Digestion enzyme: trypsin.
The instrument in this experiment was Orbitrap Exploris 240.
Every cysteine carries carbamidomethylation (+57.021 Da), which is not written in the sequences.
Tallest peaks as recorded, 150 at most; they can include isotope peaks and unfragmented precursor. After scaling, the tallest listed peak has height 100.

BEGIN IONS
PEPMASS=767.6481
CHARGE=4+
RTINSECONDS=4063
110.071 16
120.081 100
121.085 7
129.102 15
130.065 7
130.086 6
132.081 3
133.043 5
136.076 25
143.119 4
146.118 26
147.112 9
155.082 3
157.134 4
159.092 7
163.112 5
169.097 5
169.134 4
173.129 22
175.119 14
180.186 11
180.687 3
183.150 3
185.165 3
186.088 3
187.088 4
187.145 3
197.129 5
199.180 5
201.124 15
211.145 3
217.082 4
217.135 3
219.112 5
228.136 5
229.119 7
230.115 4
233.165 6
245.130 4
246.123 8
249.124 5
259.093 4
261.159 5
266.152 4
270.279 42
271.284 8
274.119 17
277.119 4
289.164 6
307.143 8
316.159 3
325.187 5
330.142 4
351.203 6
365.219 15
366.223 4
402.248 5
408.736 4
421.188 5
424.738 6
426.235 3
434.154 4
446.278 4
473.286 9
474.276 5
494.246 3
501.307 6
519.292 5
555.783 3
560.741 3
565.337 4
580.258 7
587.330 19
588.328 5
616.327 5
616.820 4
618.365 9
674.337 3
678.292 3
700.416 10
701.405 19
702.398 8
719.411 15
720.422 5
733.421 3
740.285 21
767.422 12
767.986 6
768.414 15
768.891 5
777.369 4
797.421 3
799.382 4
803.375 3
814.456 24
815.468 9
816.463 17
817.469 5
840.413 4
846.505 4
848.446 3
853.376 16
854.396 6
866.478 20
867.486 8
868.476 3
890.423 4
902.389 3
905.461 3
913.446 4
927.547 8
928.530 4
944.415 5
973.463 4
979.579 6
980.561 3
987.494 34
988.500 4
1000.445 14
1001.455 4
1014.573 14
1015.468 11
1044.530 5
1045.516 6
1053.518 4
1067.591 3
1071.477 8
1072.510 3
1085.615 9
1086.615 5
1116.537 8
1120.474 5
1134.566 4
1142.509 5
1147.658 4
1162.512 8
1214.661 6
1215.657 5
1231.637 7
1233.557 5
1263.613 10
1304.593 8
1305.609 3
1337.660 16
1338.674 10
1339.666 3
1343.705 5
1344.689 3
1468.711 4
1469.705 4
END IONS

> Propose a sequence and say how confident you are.
TVPPAVPGVTFLSGGQSEEEASLNLNAINR (0.99)

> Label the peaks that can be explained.
120.08 (imm. F) | 121.09 (imm. F isotope) | 173.13 (a2+) | 175.12 (y1+) | 201.12 (b2+) | 266.15 (PPA internal) | 289.16 (y2+) | 325.19 (AVPG internal) | 330.14 (SGGQ internal) | 365.22 (VPPA internal) | 366.22 (VPPA internal isotope) | 402.25 (y3+) | 473.29 (y4+) | 519.29 (PPAVPG internal) | 565.34 (b6+) | 587.33 (y5+) | 588.33 (y5+ isotope) | 700.42 (y6+) | 701.41 (b8-H2O+) | 719.41 (b8+) | 797.42 (y7-NH3+) | 814.46 (y7+) | 927.55 (y8+) | 1014.57 (y9+) | 1067.59 (y10-H2O+) | 1085.62 (y10+) | 1086.62 (y10+ isotope) | 1116.54 (y21-H2O++) | 1214.66 (y11+) | 1215.66 (y11+ isotope) | 1343.71 (y12+)

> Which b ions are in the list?
b2, b6 and b8.

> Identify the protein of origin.
Fructose-bisphosphate aldolase (ALDOC, G1T652), residues 260 to 289.